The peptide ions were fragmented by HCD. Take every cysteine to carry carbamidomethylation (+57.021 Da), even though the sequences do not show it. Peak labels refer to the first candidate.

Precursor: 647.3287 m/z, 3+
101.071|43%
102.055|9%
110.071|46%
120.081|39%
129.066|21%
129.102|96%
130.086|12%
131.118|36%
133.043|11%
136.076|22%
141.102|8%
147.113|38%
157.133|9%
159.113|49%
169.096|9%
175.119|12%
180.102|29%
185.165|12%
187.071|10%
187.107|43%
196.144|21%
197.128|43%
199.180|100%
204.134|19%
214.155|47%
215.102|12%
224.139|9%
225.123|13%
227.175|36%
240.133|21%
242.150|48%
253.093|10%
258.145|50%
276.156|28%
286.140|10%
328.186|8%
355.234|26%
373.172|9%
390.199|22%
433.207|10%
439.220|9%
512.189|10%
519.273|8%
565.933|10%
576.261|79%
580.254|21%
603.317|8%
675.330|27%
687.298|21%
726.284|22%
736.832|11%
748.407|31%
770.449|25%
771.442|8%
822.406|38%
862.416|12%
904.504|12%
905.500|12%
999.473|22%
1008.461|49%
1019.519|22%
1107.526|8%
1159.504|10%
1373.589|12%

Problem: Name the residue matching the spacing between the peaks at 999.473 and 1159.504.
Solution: The separation is 160.031, consistent with cysteine (C) with carbamidomethylation at residue mass 160.031.

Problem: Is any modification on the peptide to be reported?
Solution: Negative.

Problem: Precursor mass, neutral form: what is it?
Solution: Computed: 1938.964 Da. Method: (m/z − 1.00728) × 3.

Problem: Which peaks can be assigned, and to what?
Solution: [(101.071, "Q immonium"), (102.055, "E immonium"), (110.071, "H immonium"), (129.102, "y1-H2O"), (130.086, "y1-NH3"), (133.043, "C(cam) immonium"), (147.113, "y1"), (199.180, "a2"), (227.175, "b2"), (258.145, "y2-H2O"), (276.156, "y2"), (328.186, "int(IVD)"), (355.234, "b3"), (373.172, "y3-H2O"), (512.189, "int(DVCH)"), (519.273, "y4"), (580.254, "y9++"), (687.298, "y11++"), (736.832, "y12++"), (862.416, "y7"), (999.473, "y8"), (1159.504, "y9"), (1373.589, "y11")]

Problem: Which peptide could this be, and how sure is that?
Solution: ILQIVDVCHDVEKDEK
Est. probability: 0.99

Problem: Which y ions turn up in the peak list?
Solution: y1, y2, y4, y7, y8, y9, y11 and y12.

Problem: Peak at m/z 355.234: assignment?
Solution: The annotation at m/z 355.234 is b3, which stands for the first 3 residues (ILQ), charge 1+.

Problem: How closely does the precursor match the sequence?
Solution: With a calculated m/z of 647.3313, the error comes to -4.0 ppm.